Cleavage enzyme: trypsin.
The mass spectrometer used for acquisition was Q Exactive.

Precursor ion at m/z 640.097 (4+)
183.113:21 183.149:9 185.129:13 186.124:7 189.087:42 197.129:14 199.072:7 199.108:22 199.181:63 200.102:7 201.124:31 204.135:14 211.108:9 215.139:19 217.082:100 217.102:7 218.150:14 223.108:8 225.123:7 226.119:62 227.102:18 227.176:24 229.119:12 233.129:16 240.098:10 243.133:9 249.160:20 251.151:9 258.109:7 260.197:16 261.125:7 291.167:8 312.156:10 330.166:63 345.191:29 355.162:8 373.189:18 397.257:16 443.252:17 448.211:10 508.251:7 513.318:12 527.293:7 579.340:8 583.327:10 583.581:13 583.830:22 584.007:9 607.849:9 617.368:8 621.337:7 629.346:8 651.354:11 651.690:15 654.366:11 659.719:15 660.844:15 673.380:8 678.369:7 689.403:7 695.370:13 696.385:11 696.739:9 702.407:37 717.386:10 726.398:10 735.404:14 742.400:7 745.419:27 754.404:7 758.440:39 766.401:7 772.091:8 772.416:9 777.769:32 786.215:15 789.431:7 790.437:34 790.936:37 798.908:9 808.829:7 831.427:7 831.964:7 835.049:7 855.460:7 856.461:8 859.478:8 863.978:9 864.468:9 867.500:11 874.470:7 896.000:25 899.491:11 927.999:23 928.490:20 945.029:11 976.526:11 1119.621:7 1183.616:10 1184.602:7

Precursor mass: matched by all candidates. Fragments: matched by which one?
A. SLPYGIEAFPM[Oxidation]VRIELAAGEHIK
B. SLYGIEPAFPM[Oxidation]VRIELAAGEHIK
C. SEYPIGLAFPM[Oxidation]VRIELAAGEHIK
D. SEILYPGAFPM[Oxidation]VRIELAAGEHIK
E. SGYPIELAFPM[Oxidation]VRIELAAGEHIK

D

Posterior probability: 0.99
Labelled peaks:
mz,ion
260.197,y2
397.257,y3
583.327,y5
790.437,y14^2
527.293,y14^3
863.978,y15^2
899.491,y16^2
927.999,y17^2
976.526,y18^2
651.354,y18^3
217.082,b2
330.166,b3
443.252,b4
831.427,b8
758.440,y14-64^2
855.460,y15-17^2
896.000,y17-64^2
199.072,b2-18
312.156,b3-18
189.087,a2
200.102,internal AAG
226.119,internal PGA
240.098,internal AGE-18
258.109,internal AGE
373.189,internal PGAF
651.690,y18^3+i
790.936,y14^2+i